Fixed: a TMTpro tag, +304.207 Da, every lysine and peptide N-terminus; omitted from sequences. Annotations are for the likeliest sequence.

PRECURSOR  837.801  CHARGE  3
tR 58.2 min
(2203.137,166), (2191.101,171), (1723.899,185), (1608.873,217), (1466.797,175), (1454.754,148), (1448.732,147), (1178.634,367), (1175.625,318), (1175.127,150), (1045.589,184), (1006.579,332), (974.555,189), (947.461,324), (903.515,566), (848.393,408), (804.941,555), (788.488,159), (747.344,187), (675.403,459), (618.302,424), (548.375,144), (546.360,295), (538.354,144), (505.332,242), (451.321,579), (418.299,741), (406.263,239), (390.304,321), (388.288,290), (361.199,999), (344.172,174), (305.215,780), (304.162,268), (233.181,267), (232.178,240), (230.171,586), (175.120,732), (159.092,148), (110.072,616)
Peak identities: 175.120 y1, 361.199 y2, 618.302 y4, 747.344 y5, 848.393 y6, 947.461 y7, 1466.797 y9, 1608.873 y11, 804.941 y11^2, 1723.899 y12, 418.299 b1, 546.360 b2, 675.403 b3, 788.488 b4, 903.515 b5, 974.555 b6, 1045.589 b7, 344.172 y2-17, 390.304 a1, 159.092 W immonium, 305.215 tag ion
Peptide: LQELDAASKVTEQEWR, very strong
Chemical formula: C98[13C]14H181N25[15N]4O35; Theoretical neutral mass: 2510.3626 Da; Matched intensity: 60%; Backbone bonds with an ion: 13 of 15; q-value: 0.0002; Source protein: Clathrin light chain B (Cltb, Q6IRU5); Protein positions: 114-129; Order not shown by the fragments: S8-K9, Q13-E14

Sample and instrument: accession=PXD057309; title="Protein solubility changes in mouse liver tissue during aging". The specimen is from Mus musculus. Experimental condition: run type: fraction series; material: liver; fraction: 40. The proteins had been digested by trypsin. Fragment spectra were generated by HCD and measured on Orbitrap Exploris 480.